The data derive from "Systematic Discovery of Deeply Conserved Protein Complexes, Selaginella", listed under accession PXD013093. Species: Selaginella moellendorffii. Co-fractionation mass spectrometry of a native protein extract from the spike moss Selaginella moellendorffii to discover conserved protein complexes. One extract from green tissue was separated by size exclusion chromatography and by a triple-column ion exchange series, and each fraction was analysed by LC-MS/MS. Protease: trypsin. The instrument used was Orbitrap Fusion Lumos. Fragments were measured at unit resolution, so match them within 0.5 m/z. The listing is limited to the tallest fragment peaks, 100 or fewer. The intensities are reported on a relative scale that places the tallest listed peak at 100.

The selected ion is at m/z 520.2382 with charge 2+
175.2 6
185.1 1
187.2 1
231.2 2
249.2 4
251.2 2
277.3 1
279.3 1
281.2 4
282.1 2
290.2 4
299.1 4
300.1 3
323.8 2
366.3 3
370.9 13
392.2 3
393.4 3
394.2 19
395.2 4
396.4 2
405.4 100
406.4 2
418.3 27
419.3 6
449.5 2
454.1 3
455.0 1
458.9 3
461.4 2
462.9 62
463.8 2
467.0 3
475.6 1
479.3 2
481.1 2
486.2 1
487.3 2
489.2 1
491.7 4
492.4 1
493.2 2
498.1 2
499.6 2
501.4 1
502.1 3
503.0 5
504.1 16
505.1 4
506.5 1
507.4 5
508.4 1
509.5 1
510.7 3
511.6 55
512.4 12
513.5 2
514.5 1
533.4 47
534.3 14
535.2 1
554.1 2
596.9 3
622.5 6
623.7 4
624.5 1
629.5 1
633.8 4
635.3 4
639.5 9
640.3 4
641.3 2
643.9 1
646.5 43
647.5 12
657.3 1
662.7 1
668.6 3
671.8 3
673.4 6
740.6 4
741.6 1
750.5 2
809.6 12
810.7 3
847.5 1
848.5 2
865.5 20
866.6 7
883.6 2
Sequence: DDYIDKDR
Probability correct: 99%
Other possibilities: none close
Modified residues: none
Molecular formula: C43H66N12O18
Theoretical neutral mass: 1038.4618 Da
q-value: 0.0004
Precursor neutral mass: 1038.462 Da
Residues the ladder does not order: none
Peak assignments: 175.2 = y1 | 290.2 = y2 | 418.3 = y3 | 533.4 = y4 | 646.5 = y5 | 809.6 = y6 | 405.4 = y6 2+ | 462.9 = y7 2+ | 231.2 = b2 | 394.2 = b3 | 507.4 = b4 | 750.5 = b6 | 865.5 = b7 | 366.3 = a3 | 511.6 = precursor-H2O 2+ | 395.2 = b3 iso1 | 419.3 = y3 iso1 | 508.4 = b4 iso1 | 534.3 = y4 iso1 | 647.5 = y5 iso1 | 810.7 = y6 iso1 | 866.6 = b7 iso1